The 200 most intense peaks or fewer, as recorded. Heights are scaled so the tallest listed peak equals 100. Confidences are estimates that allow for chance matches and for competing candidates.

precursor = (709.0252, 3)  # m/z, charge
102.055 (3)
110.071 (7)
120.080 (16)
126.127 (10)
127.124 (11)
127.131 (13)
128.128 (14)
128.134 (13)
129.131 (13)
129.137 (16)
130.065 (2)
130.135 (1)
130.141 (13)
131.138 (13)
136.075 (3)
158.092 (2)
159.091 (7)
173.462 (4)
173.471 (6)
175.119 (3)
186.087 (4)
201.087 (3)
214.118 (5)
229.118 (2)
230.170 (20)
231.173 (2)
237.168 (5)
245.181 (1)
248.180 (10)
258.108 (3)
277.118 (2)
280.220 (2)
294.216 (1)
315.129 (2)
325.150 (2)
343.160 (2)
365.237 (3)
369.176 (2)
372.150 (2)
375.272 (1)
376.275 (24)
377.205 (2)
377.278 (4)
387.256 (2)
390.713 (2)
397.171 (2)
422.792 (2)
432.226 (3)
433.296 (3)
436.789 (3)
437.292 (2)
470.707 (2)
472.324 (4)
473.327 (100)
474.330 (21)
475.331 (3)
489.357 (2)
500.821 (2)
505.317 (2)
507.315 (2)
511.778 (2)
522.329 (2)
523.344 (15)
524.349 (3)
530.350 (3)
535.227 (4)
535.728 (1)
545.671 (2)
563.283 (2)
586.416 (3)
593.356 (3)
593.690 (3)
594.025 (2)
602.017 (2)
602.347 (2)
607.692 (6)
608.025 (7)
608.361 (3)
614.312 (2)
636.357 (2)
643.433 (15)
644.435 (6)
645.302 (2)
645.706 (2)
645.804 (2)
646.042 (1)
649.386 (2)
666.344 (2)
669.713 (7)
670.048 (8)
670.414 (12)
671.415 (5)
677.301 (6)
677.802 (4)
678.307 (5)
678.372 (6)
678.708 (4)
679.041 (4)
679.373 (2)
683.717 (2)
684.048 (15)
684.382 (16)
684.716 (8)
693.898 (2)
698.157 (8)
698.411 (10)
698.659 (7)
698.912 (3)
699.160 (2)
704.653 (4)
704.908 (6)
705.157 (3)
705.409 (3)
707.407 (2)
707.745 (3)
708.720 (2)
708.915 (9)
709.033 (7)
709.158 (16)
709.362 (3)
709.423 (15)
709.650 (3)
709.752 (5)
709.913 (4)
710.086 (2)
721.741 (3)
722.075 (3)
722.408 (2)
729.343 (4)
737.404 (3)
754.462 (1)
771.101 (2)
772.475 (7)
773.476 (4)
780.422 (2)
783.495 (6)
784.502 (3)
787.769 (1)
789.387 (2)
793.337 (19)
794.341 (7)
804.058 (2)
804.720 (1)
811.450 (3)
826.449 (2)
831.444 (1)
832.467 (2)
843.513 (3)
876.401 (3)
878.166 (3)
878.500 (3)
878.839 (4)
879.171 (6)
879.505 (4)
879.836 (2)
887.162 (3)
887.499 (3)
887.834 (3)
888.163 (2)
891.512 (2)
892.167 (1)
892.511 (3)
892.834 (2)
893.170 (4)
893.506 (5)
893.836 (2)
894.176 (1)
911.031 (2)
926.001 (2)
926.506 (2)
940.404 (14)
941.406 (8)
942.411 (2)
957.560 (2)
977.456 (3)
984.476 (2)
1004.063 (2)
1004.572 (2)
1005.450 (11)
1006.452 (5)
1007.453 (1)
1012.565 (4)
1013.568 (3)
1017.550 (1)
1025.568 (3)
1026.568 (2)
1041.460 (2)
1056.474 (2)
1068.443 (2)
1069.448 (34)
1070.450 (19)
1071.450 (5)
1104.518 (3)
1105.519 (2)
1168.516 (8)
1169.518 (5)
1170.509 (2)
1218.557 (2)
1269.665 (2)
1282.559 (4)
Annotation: {"376.275": "y1 +K(+229.16)", "473.327": "y2 +P", "237.168": "y2^2+", "586.416": "y3 +I", "643.433": "y4 +G", "772.475": "y5 +E", "843.513": "y6 +A", "957.560": "y7 +N", "377.205": "b1 +(+229.16)-M(+15.99)", "563.283": "b2 +W", "793.337": "b4 +DD", "940.404": "b5 +F", "1069.448": "b6 +E", "1168.516": "b7 +V", "1282.559": "b8 +N", "754.462": "y5-H2O", "614.312": "b3-CH4SO", "729.343": "b4-CH4SO", "1005.450": "b6-CH4SO", "1104.518": "b7-CH4SO", "1218.557": "b8-CH4SO", "1041.460": "a6", "158.092": "int. NA-CO", "186.087": "int. NA", "201.087": "int. AE", "214.118": "int. VN", "229.118": "int. EV", "258.108": "int. AEG", "277.118": "int. FE", "315.129": "int. NAE", "325.150": "int. EVN-H2O", "343.160": "int. EVN", "372.150": "int. NAEG", "102.055": "imm(E)", "120.080": "imm(F)", "159.091": "imm(W)", "230.170": "tag ion", "126.127": "tag reporter", "127.124": "tag reporter", "127.131": "tag reporter", "128.128": "tag reporter", "128.134": "tag reporter", "129.131": "tag reporter", "129.137": "tag reporter", "130.135": "tag reporter", "130.141": "tag reporter", "131.138": "tag reporter", "231.173": "tag ion isotope", "377.278": "y1 isotope", "474.330": "y2 isotope", "475.331": "y2 2nd isotope", "644.435": "y4 isotope", "773.476": "y5 isotope", "794.341": "b4 isotope", "941.406": "b5 isotope", "942.411": "b5 2nd isotope", "1006.452": "b6-CH4SO isotope", "1007.453": "b6-CH4SO 2nd isotope", "1070.450": "b6 isotope", "1071.450": "b6 2nd isotope", "1105.519": "b7-CH4SO isotope", "1169.518": "b7 isotope"}
Peptide candidates: {"(+229.16)-M(+15.99)WDDFEVNAEGIPK(+229.16)": "99%"}
PTMs: a TMT 6/10/11-plex tag on the N-terminus, oxidation on M1 and a TMT 6/10/11-plex tag on K14
Elemental formula: C90[13C]8H147N19[15N]2O29S
Calculated mass: 2124.0603 Da
Explained intensity: 52%
Bonds covered: 12 of 13
Observed mass: 2124.054 Da

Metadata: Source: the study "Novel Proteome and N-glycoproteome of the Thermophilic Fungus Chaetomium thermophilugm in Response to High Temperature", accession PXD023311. The material is from Thermochaetoides thermophila. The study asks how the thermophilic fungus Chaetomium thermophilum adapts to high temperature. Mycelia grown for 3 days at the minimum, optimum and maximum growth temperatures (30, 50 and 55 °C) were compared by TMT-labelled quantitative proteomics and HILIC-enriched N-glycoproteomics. The sample: strain: CGMCC 3.17990; material: mycelium; medium: CCM medium; time: 3 days growth; temperature: 30, 50 and 55 °C mixed in one TMT set; fraction: 10. Proteins were proteolysed with trypsin. Instrument: Q Exactive Plus; fragmentation: HCD.